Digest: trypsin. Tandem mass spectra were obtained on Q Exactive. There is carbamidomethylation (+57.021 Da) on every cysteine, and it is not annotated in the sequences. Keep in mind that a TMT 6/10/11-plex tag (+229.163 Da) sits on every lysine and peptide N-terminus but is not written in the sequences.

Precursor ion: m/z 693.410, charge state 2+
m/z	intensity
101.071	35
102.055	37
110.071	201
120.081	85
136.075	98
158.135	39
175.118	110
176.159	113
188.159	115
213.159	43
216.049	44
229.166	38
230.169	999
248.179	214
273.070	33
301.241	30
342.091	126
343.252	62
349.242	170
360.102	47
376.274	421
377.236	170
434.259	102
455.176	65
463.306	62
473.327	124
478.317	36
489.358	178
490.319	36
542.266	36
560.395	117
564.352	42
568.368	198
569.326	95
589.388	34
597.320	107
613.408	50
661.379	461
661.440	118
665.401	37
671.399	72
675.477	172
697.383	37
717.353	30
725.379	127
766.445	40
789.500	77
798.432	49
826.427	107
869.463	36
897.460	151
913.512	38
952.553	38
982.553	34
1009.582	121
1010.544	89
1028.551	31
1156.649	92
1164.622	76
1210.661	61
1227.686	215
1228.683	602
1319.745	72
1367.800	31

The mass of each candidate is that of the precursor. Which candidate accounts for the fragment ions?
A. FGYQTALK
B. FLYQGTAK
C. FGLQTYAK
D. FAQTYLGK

Option A: FGYQTALK. Matched b and y ions: 14 for A, 5 for B, 6 for C and 4 for D.

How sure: 0.99
What each peak is: 230.169 cleaved tag, 376.274 y1, 489.358 y2, 349.242 a1, 377.236 b1, 897.460 b6, 725.379 b4, 1009.582 y7, 661.440 y4, 560.395 y3, 597.320 b3, 826.427 b5, 434.259 b2, 136.075 imm Y, 569.326 a3, 1010.544 b7, 120.081 imm F, 789.500 y5, 798.432 a5, 952.553 y6, 697.383 a4, 869.463 a6, 101.071 imm Q, 982.553 a7